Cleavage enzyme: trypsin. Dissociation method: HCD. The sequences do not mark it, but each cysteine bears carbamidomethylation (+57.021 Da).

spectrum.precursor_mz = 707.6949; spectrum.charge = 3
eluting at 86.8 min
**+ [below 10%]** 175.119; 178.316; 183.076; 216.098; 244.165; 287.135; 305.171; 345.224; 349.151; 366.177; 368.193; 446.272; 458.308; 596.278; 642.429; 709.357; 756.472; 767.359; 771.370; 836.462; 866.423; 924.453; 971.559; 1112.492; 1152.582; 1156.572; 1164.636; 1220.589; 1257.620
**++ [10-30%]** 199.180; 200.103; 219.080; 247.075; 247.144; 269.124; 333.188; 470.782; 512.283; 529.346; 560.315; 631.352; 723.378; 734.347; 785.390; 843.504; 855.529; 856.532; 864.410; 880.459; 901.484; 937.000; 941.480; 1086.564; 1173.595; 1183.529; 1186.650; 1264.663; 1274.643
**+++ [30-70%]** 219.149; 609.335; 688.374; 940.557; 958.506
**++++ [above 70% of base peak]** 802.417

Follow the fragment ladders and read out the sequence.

Converting the precursor at m/z 707.6949 (3+) to neutral mass gives 2120.063 Da.

Beginning at water plus a proton (19.018), read the y ions from the C-terminus:
y1 175.119: +156.101 = R
y3 333.188: +158.069 = possibly A + S, or G + T
y4 446.272: +113.084 = L/I
y5 560.315: +114.043 = N
y6 631.352: +71.037 = A
y7 688.374: +57.022 = G
y8 802.417: +114.043 = N
y9 901.484: +99.067 = V
y10 958.506: +57.022 = G
y11 1086.564: +128.058 = Q
y12 1173.595: +87.031 = S
y13 1274.643: +101.048 = T
Subtract the last y ion from the whole peptide (MH+): 846.43 = residues left unassigned

From a start of one proton (1.007), the b ions read from the N-terminal end:
b2 200.103: +199.096 = possibly A + Q
b3 287.135: +87.032 = S
b? 734.347: +447.212 = residues left unassigned
b? 1220.589: +486.242 = residues left unassigned

Across the two ladders, b 734.347 to the complement of y 1274.643: 113.09 = L/I

Putting the steps together: {199.096}S{447.212}LTSQGVNGANL{158.069}R. This is not a full sequence. Mass does not tell L from I, so L stands for either.

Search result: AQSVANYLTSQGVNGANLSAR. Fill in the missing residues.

199.096 = AQ (calculated 199.096)
447.212 = VANY (calculated 447.212)
158.069 = SA (calculated 158.069)
Its calculated mass is 2120.061 Da, and the precursor gives 2120.063.

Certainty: 0.99
What each peak is:
ion	m/z
y1	175.12
b2-NH3	183.08
b2	200.10
internal QS	216.10
b3-H2O	269.12
b3	287.14
y3	333.19
internal ANY	349.15
b4-H2O	368.19
y4	446.27
y5	560.32
y6	631.35
y7	688.37
b7	734.35
y8-NH3	785.39
y8	802.42
y9	901.48
y10-NH3	941.48
y10	958.51
y11	1086.56
y12-NH3	1156.57
y12	1173.60
b12	1220.59
y13-NH3	1257.62
y13	1274.64
Likely also present: FVLSNSGHIQSILNPPGNPK [z=3] - y2 244.17, b2 247.14, y5 512.28, y6 609.34, y7 723.38, y8 836.46, y11 1164.64